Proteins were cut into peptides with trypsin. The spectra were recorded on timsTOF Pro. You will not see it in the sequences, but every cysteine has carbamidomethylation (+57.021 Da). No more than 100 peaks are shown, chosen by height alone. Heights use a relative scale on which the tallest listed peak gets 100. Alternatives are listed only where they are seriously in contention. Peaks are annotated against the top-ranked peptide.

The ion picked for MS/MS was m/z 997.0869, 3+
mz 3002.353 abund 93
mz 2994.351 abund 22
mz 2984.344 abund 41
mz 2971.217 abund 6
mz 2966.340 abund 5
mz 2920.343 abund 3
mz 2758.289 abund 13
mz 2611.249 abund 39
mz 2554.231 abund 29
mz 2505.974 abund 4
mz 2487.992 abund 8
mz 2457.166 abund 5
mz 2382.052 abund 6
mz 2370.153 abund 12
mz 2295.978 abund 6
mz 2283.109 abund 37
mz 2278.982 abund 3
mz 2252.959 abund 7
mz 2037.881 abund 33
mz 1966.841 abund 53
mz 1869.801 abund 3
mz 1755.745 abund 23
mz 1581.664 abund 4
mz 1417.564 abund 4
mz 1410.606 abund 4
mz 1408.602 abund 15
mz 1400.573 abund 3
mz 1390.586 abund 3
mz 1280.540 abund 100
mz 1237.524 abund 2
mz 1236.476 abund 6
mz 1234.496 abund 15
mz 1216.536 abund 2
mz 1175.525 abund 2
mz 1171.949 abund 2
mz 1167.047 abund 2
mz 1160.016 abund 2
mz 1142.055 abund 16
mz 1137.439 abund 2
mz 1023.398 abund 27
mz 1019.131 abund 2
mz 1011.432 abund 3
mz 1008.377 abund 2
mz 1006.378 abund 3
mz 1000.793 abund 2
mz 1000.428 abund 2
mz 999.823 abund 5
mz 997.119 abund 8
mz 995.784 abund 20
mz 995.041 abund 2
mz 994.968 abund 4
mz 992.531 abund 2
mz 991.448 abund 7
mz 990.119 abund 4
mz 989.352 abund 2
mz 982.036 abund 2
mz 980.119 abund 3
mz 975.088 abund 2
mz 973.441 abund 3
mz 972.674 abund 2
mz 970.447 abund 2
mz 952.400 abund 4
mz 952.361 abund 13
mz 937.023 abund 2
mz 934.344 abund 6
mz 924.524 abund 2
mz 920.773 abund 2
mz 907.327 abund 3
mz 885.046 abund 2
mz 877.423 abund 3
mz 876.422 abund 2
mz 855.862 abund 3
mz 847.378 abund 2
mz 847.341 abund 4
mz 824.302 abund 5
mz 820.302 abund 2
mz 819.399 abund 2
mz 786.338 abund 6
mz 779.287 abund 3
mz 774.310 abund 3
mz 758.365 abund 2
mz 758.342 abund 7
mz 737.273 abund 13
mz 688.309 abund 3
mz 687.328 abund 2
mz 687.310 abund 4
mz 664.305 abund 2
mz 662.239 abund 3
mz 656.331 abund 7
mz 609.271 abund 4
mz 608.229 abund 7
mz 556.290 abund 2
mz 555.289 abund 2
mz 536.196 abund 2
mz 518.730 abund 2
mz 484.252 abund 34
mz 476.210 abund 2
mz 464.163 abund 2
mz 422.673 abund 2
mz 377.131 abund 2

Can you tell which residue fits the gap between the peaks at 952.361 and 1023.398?
The residue mass of alanine (A) is 71.037, which matches the gap of 71.037.

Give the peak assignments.
m/z 1280.540: y11
m/z 1966.841: y17
m/z 484.252: y4
m/z 2037.881: y18
m/z 1023.398: b8
m/z 1755.745: y15
m/z 1234.496: b10
m/z 1408.602: y12
m/z 737.273: b5
m/z 952.361: b7
m/z 2487.992: b21-H2O
m/z 2252.959: y20
m/z 608.229: b4
m/z 656.331: y6
m/z 786.338: y13^2+
m/z 934.344: b7-H2O
m/z 824.302: b6
m/z 2505.974: b21
m/z 687.310: PNPSYQ internal
m/z 1400.573: b12-H2O
m/z 1006.378: b8-NH3
m/z 688.309: PNPSYQ internal M+1
m/z 1390.586: y12-H2O
m/z 1869.801: y16
m/z 518.730: y9^2+
m/z 876.422: y8
m/z 555.289: y5
m/z 819.399: y7
m/z 1216.536: y11-CH4SO

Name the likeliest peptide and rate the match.
WNCFESQAPNPSYQPM[Oxidation]CGYTAPPDR
Probability correct: 99%

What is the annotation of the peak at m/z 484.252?
Ion: y4. m/z: 484.252. Corresponds to the last 4 residues (PPDR), charge 1+.

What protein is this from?
Extracellular matrix protein 1 (ecm1a, A0A9Q9V867, Cyprinus carpio), residues 137 to 161.

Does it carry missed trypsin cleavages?
It has none.